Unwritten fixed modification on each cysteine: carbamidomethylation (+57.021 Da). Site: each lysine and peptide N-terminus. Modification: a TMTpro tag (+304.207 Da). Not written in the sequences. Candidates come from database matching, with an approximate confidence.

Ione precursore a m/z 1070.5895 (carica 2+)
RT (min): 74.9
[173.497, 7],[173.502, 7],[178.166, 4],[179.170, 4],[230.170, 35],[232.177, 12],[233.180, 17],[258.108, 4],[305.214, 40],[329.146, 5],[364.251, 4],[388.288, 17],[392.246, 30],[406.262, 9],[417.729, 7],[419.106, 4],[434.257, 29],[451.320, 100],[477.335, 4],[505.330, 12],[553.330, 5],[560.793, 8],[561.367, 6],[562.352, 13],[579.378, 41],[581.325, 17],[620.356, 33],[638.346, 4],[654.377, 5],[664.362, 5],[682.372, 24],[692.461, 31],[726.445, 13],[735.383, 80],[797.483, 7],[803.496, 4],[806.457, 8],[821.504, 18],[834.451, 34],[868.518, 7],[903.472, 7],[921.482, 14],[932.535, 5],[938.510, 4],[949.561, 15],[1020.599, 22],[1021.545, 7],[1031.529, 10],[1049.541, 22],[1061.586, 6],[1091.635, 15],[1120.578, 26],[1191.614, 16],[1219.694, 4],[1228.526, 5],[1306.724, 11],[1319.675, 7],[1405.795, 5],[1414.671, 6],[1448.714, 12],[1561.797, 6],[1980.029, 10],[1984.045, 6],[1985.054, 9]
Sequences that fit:
  SLDDVSQAAQELQK [99%]
Modifications: only the fixed ones | Elemental formula: C79[13C]14H156N20[15N]4O32 | Calculated mass: 2139.1669 Da | Mass error: -1.1 ppm | Backbone bonds with an ion: 13 of 13 | Precursor neutral mass: 2139.164 Da | Stretches of unproven order: none
Interpreted peaks: 258.108 (int QE), 305.214 (tag ion), 329.146 (int AQE), 364.251 (a1+), 392.246 (b1+), 451.320 (y1+), 477.335 (a2+), 505.330 (b2+), 561.367 (y2-H2O+), 562.352 (y2-NH3+), 579.378 (y2+), 620.356 (b3+), 692.461 (y3+), 735.383 (b4+), 803.496 (y4-H2O+), 806.457 (a5+), 821.504 (y4+), 834.451 (b5+), 903.472 (b6-H2O+), 921.482 (b6+), 932.535 (y5-NH3+), 949.561 (y5+), 1020.599 (y6+), 1021.545 (a7+), 1031.529 (b7-H2O+), 1049.541 (b7+), 1061.586 (precursor-H2O++), 1091.635 (y7+), 1120.578 (b8+), 1191.614 (b9+), 1219.694 (y8+), 1306.724 (y9+), 1319.675 (b10+), 1405.795 (y10+), 1448.714 (b11+), 1561.797 (b12+)

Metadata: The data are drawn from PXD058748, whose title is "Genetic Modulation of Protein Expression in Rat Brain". This sample is of Rattus norvegicus origin. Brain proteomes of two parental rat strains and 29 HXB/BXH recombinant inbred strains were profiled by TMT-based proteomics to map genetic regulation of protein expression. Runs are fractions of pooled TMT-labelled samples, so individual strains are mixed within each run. Recorded for this sample: material: whole brain. enzyme=trypsin. Setup: Orbitrap Fusion, HCD.